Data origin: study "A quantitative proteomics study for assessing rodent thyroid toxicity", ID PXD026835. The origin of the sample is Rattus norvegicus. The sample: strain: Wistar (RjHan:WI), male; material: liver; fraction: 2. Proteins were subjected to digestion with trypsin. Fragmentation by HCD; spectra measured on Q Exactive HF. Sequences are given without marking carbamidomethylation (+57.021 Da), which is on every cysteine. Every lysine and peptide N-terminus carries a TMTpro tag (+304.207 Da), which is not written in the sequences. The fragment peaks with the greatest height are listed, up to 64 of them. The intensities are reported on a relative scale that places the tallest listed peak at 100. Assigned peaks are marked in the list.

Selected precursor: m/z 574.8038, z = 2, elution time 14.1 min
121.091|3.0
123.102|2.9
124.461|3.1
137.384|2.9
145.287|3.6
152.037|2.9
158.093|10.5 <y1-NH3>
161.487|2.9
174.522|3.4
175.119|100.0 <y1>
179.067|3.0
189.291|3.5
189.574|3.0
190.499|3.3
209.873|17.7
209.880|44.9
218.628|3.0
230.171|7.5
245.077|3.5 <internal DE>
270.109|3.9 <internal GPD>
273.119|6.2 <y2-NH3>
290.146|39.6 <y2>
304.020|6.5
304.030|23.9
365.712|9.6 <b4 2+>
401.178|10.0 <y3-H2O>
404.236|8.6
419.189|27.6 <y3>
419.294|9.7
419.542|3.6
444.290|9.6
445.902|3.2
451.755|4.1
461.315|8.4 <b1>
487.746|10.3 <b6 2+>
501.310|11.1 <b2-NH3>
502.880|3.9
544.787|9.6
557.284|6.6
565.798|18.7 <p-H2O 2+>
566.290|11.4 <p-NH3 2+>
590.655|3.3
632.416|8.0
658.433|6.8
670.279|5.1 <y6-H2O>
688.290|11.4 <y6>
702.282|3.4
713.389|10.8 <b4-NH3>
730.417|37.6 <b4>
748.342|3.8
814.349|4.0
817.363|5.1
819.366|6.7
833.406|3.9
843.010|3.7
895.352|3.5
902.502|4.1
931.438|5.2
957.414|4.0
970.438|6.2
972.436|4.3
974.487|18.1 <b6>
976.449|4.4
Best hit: RGPDEDR (high, 85%); else something else (very low, 15%)
PTMs: only the fixed ones
Theoretical neutral mass: 1147.5906 Da
Error: +2.1 ppm
Explained intensity: 56%
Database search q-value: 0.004
Source protein: Eukaryotic translation initiation factor 3 subunit A (Eif3a, Q1JU68)
Position in protein: 970-976
Protein's organism: Rattus norvegicus
Observed mass: 1147.593 Da
Order not fixed by the main ion series: G2-D4